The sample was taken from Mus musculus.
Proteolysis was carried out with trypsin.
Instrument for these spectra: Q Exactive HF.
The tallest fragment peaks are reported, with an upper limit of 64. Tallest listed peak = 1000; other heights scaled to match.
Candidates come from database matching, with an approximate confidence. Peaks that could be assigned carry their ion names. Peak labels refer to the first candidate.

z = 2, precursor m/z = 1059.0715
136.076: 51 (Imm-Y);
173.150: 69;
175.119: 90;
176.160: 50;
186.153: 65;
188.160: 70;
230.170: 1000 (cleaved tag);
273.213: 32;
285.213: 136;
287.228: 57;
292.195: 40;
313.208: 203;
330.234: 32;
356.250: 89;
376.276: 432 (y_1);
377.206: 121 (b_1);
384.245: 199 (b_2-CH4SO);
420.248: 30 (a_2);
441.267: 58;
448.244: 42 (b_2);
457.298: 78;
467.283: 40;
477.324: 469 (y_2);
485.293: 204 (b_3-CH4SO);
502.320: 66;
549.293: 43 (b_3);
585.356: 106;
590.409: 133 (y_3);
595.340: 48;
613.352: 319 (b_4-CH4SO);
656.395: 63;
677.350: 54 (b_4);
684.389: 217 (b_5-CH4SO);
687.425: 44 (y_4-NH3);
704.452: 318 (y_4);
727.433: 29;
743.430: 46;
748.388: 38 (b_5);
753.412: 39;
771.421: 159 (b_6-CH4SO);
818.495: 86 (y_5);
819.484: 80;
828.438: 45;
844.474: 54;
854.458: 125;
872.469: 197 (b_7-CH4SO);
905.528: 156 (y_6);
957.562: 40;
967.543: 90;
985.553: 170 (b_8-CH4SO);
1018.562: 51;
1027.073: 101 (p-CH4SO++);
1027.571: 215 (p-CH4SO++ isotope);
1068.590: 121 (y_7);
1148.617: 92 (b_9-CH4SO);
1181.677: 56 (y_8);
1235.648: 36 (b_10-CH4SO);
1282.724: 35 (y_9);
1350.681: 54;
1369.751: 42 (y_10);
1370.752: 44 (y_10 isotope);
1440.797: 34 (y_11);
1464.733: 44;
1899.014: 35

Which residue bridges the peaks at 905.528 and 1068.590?
The observed gap, 163.062, agrees with the residue mass of tyrosine (Y), 163.063.

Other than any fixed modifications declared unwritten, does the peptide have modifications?
Yes, it carries a TMT 6/10/11-plex tag on the N-terminus, oxidation on M1 and a TMT 6/10/11-plex tag on K15.

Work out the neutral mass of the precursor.
The m/z less the proton mass (1.00728), all multiplied by 2, is 2116.128 Da.

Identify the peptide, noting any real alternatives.
(+229.16)-M(+15.99)ATQASTLYSNNITK(+229.16) - 99%

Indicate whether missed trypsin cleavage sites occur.
The peptide contains none.

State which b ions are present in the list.
b1, b2, b3, b4 and b5.